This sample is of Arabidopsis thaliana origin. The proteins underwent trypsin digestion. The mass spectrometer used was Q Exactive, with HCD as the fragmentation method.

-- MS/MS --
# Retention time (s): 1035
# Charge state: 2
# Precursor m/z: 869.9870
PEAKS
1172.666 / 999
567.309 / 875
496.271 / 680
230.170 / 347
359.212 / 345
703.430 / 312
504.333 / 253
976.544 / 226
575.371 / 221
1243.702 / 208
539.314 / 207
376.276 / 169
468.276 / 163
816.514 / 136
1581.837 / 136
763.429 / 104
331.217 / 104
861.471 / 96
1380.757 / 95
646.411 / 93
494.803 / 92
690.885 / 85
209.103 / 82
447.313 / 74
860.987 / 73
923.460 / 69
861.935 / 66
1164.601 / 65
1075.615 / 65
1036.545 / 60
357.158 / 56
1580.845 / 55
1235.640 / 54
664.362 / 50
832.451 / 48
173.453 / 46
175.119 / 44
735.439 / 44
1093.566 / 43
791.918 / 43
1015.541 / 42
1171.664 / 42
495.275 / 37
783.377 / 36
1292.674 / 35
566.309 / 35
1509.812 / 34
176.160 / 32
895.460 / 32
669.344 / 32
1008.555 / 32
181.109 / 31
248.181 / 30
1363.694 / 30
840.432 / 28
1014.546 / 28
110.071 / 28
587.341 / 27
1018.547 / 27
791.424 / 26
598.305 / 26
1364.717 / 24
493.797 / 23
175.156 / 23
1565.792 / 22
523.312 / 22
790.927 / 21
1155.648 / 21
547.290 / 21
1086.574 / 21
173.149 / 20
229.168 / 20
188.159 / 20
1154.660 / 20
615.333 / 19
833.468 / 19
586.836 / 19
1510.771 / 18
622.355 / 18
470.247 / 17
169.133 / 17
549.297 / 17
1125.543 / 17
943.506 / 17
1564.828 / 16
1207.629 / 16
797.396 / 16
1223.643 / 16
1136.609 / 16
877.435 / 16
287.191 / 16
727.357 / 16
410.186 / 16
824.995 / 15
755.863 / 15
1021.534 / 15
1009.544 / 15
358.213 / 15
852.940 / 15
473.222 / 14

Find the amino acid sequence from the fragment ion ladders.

The neutral mass calculated from the precursor m/z 869.9870 and charge 2+ is 1737.959 Da.

y ions, from the C-terminus, starting at water plus a proton (19.018):
y1 376.276: +357.258 = K(+229.16)
y2 447.313: +71.037 = A
y3 504.333: +57.020 = G
y4 575.371: +71.038 = A
y5 646.411: +71.040 = A
y6 703.430: +57.019 = G
y7 816.514: +113.084 = L/I
y8 976.544: +160.030 = C(+57.02)
y9 1075.615: +99.071 = V
y10 1172.666: +97.051 = P
y11 1243.702: +71.036 = A
y12 1380.757: +137.055 = H
Intact peptide (MH+) less the final y ion: 358.21 = E with the terminal +229.16

b-ion series, N-terminus onward, starting at 1.007 (a proton):
b1 359.212: +358.205 = E with the terminal +229.16
b2 496.271: +137.059 = H
b3 567.309: +71.038 = A
b4 664.362: +97.053 = P
b5 763.429: +99.067 = V
b6 923.460: +160.031 = C(+57.02)
b7 1036.545: +113.085 = L/I
b8 1093.566: +57.021 = G
b9 1164.601: +71.035 = A
b10 1235.640: +71.039 = A
b ion 1363.694: +128.054 = a gap, perhaps Q, or A + G
MH+ minus water minus the last b ion: 357.26 = K(+229.16)

matched_peptide = (+229.16)-EHAPVC(+57.02)LGAAGAK(+229.16); calculated_mass = 1737.960 Da. The ladders do not distinguish L from I.

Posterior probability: 0.99
Fragment annotation:
376.276,y1 +K(+229.16)
447.313,y2 +A
504.333,y3 +G
575.371,y4 +A
646.411,y5 +A
703.430,y6 +G
816.514,y7 +L
976.544,y8 +C(+57.02)
1075.615,y9 +V
1172.666,y10 +P
586.836,y10²⁺
1243.702,y11 +A
622.355,y11²⁺
1380.757,y12 +H
690.885,y12²⁺
359.212,b1 +(+229.16)-E
496.271,b2 +H
567.309,b3 +A
664.362,b4 +P
763.429,b5 +V
923.460,b6 +C(+57.02)
1036.545,b7 +L
1093.566,b8 +G
547.290,b8²⁺
1164.601,b9 +A
1235.640,b10 +A
1363.694,b12 +GA
1155.648,y10-NH3
549.297,b3-H2O
331.217,a1
468.276,a2
539.314,a3
735.439,a5
895.460,a6
1008.555,a7
1136.609,a9
860.987,prec-H2O²⁺
861.471,prec-NH3²⁺
181.109,internal-HA-CO
209.103,internal-HA
357.158,internal-PVC(+57.02)
598.305,internal-PVC(+57.02)LGA
110.071,imm(H)
230.170,whole tag
587.341,y10²⁺ 13C